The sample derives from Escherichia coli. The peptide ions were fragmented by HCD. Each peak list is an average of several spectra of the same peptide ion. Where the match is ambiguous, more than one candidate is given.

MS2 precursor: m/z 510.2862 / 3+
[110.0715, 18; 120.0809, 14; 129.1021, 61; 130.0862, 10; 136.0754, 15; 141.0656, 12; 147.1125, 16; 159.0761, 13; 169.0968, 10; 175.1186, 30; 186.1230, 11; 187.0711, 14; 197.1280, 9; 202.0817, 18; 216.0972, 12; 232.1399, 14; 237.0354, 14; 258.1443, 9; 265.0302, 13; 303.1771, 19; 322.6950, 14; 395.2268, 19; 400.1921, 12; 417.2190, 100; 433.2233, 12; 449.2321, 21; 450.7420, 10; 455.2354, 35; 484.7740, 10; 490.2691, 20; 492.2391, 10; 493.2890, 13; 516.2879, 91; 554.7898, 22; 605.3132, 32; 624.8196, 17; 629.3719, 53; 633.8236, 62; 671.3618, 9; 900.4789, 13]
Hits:
  ADKKLDTQLVNAGR (confidence 99%)
Formula: C64H113N21O22
Calculated monoisotopic mass: 1527.8369 Da
Protein's organism: Escherichia coli
Explained peaks: y_1 (175.1186) | y_2 (232.1399) | y_3 (303.1771) | y_4 (417.2190) | y_5 (516.2879) | y_6 (629.3719) | b_2 (187.0711) | b_8 (900.4789) | b_8 2+ (450.7420) | y_4-NH3 (400.1921) | a_2 (159.0761)